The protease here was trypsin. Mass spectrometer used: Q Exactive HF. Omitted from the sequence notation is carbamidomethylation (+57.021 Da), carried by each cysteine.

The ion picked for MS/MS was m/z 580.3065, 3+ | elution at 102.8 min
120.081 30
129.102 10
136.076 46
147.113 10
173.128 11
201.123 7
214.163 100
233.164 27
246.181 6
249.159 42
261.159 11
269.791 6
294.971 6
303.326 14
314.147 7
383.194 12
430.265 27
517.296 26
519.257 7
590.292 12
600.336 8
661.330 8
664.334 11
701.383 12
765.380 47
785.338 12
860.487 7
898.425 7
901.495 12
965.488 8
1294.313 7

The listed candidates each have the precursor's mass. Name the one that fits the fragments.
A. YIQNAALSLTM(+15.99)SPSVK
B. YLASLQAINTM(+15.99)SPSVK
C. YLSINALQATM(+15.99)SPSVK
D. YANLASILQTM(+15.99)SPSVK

Answer: A
Totals of matched b and y ions: 11 for A, 8 for B, 7 for C and 7 for D.

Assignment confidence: 0.99
Peaks accounted for: y(1)-H2O = 129.102 | Y immonium = 136.076 | y(1) = 147.113 | int. LS-CO = 173.128 | int. LS = 201.123 | y(2) = 246.181 | a(2) = 249.159 | int. QNA = 314.147 | y(7) 2+ = 383.194 | y(4) = 430.265 | y(5) = 517.296 | b(4) = 519.257 | b(5) = 590.292 | y(6)-CH4SO = 600.336 | b(6) = 661.330 | y(6) = 664.334 | y(7)-CH4SO = 701.383 | y(7) = 765.380 | y(9)-CH4SO = 901.495 | y(9) = 965.488